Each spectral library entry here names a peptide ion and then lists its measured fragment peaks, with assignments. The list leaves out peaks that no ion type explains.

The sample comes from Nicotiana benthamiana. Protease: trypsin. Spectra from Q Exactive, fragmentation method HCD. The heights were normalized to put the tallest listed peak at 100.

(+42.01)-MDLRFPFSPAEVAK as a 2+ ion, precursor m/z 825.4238
MZ=169.096|INT=15 <int PA>
MZ=200.139|INT=22 <y2-H2O>
MZ=201.123|INT=20 <y2-NH3>
MZ=218.150|INT=62 <y2>
MZ=298.140|INT=44 <int PAE>
MZ=317.218|INT=26 <y3>
MZ=558.270|INT=39 <b4>
MZ=614.348|INT=28 <y6>
MZ=677.344|INT=10 <a5>
MZ=681.383|INT=88 <y12++>
MZ=701.376|INT=12 <y7>
MZ=705.340|INT=25 <b5>
MZ=816.417|INT=11 <p-H2O++>
MZ=945.501|INT=16 <y9>
MZ=949.455|INT=31 <b7>
MZ=1036.490|INT=94 <b8>
MZ=1092.566|INT=13 <y10>
MZ=1204.582|INT=32 <b10>
MZ=1333.626|INT=100 <b11>
MZ=1404.699|INT=17 <a12>
MZ=1432.688|INT=37 <b12>
MZ=1475.725|INT=16 <a13>
MZ=1503.741|INT=33 <b13>
Probability: 0.99

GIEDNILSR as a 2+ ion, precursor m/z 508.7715
MZ=158.092|INT=3 <y1-NH3>
MZ=171.113|INT=22 <b2>
MZ=173.128|INT=6 <int LS-CO>
MZ=175.119|INT=23 <y1>
MZ=201.122|INT=4 <int LS>
MZ=227.064|INT=4 <int ED-H2O>
MZ=245.076|INT=3 <int ED>
MZ=245.125|INT=3 <y2-NH3>
MZ=262.150|INT=20 <y2>
MZ=341.108|INT=6 <int EDN-H2O>
MZ=343.161|INT=3 <int DNI>
MZ=358.210|INT=3 <y3-NH3>
MZ=359.119|INT=5 <int EDN>
MZ=375.234|INT=33 <y3>
MZ=488.318|INT=11 <y4>
MZ=602.361|INT=32 <y5>
MZ=717.388|INT=44 <y6>
MZ=828.419|INT=18 <y7-H2O>
MZ=846.429|INT=100 <y7>
Probability: 0.99

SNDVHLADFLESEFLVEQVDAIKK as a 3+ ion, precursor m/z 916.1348
MZ=199.072|INT=12 <int ES-H2O>
MZ=217.083|INT=14 <int ES>
MZ=228.134|INT=11 <int QV>
MZ=243.134|INT=9 <int LE>
MZ=261.160|INT=12 <int FL>
MZ=275.209|INT=25 <y2>
MZ=286.140|INT=34 <int VDA>
MZ=317.109|INT=25 <b3>
MZ=357.176|INT=10 <int VEQ>
MZ=364.150|INT=9 <int SEF>
MZ=459.329|INT=20 <y4>
MZ=525.239|INT=9 <a5>
MZ=553.233|INT=17 <b5>
MZ=571.840|INT=9 <y10++>
MZ=574.357|INT=21 <y5>
MZ=621.298|INT=18 <b11++>
MZ=655.803|INT=18 <b12-H2O++>
MZ=666.322|INT=24 <b6>
MZ=673.427|INT=19 <y6>
MZ=720.326|INT=25 <b7-NH3>
MZ=729.334|INT=14 <b13++>
MZ=737.361|INT=17 <b7>
MZ=784.455|INT=11 <y7-NH3>
MZ=801.488|INT=32 <y7>
MZ=852.383|INT=24 <b8>
MZ=912.532|INT=12 <y8-H2O>
MZ=913.509|INT=10 <y8-NH3>
MZ=930.527|INT=86 <y8>
MZ=999.452|INT=53 <b9>
MZ=1029.596|INT=100 <y9>
MZ=1112.540|INT=41 <b10>
MZ=1135.537|INT=11 <b20-H2O++>
MZ=1142.678|INT=52 <y10>
MZ=1166.108|INT=10 <y20++>
MZ=1241.583|INT=34 <b11>
MZ=1289.748|INT=34 <y11>
MZ=1310.609|INT=14 <b12-H2O>
MZ=1328.596|INT=11 <b12>
MZ=1418.782|INT=8 <y12>
MZ=1439.651|INT=13 <b13-H2O>
MZ=1440.662|INT=13 <b13-H2O isotope>
MZ=1457.652|INT=32 <b13>
MZ=1505.833|INT=17 <y13>
MZ=1604.734|INT=23 <b14>
MZ=1634.852|INT=9 <y14>
MZ=1717.808|INT=9 <b15>
Probability: 0.99

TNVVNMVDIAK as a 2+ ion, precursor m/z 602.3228
MZ=186.124|INT=4 <int NV-CO>
MZ=188.102|INT=6 <a2>
MZ=199.071|INT=6 <b2-NH3>
MZ=201.123|INT=8 <y2-NH3>
MZ=214.118|INT=7 <int NV>
MZ=216.097|INT=100 <b2>
MZ=218.150|INT=9 <y2>
MZ=246.090|INT=6 <int NM>
MZ=315.166|INT=33 <b3>
MZ=331.233|INT=9 <y3>
MZ=345.157|INT=8 <int VNM>
MZ=444.225|INT=4 <int VVNM>
MZ=446.262|INT=16 <y4>
MZ=459.227|INT=13 <int MVDI>
MZ=545.333|INT=10 <y5>
MZ=676.367|INT=9 <y6>
MZ=773.382|INT=6 <y7-NH3>
MZ=790.410|INT=45 <y7>
MZ=889.479|INT=47 <y8>
MZ=988.548|INT=22 <y9>
Probability: 0.99